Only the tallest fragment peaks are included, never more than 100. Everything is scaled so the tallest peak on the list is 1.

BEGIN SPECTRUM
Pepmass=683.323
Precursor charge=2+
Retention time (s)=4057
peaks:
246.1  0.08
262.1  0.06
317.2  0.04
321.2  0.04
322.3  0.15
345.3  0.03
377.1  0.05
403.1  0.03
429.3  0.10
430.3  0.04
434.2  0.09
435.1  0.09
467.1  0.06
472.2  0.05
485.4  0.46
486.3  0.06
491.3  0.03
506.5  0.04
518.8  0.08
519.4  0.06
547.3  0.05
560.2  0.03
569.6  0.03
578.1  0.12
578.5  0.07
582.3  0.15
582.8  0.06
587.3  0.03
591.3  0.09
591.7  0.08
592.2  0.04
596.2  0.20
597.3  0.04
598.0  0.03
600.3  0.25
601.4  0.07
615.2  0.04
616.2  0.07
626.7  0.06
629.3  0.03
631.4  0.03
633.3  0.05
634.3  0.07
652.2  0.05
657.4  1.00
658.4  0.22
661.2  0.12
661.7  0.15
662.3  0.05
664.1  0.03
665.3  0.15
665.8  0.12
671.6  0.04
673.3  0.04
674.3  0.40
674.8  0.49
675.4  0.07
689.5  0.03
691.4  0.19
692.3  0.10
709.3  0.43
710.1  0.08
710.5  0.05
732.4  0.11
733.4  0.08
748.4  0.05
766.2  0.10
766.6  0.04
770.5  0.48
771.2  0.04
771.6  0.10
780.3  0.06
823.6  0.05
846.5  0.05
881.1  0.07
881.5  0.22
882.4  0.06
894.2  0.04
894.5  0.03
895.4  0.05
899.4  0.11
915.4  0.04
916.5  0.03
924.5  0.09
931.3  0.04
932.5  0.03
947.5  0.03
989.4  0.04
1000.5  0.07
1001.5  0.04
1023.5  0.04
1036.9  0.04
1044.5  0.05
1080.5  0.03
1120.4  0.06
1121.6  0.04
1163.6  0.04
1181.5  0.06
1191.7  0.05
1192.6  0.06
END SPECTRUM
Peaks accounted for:
246.1,y2+
317.2,y3+
485.4,y5+
600.3,y6+
657.4,y7+
770.5,y8+
899.4,y9+
1000.5,y10+
596.2,b5+
709.3,b6+
766.2,b7+
1120.4,b11+
1191.7,b12+
578.1,b5-H2O+
691.4,b6-H2O+
748.4,b7-H2O+
582.3,y11++ or y6-H2O+
881.5,b8+ or y9-H2O+
674.3,p-H2O++
486.3,y5+ iso1
597.3,b5+ iso1
601.4,y6+ iso1
658.4,y7+ iso1
692.3,b6-H2O+ iso1
710.1,b6+ iso1
1001.5,y10+ iso1
1121.6,b11+ iso1
Call: AMYTELGDPAAAR
Assignment confidence: 99%
Alternative assignments: none close
Modifications: none
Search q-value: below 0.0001
Protein's organism: Prymnesium parvum
Order not shown by the fragments: A1-Y3, P9-A10

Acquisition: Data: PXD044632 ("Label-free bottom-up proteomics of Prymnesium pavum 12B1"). Source species: Prymnesium parvum. Recorded for this sample: strain: 12B1; material: lyophilized cell pellet; extract: tryptic peptides (urea/SDS lysate). The proteins had been digested by trypsin. Instrument: Orbitrap Fusion; fragmentation: CID. Low-resolution MS/MS; allow 0.5 m/z on fragment masses.